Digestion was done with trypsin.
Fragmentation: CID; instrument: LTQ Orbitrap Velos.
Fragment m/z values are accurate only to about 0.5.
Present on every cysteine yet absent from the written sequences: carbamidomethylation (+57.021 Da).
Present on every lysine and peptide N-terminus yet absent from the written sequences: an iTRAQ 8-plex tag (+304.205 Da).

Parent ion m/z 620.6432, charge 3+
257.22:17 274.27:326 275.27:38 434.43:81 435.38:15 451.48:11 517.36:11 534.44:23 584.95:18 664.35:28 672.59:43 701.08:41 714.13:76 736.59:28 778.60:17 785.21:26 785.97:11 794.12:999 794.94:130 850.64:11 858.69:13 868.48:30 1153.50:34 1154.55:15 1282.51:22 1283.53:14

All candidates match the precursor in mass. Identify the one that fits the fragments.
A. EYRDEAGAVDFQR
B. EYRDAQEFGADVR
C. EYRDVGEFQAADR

B, namely EYRDAQEFGADVR.

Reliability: 99%
Peak identities:
274.27 y2
434.43 b1
435.38 b1 M+1
517.36 y5
534.44 b6^2+
664.35 y6
672.59 b8^2+
701.08 b9^2+
714.13 y12^2+
794.12 b11^2+
868.48 b4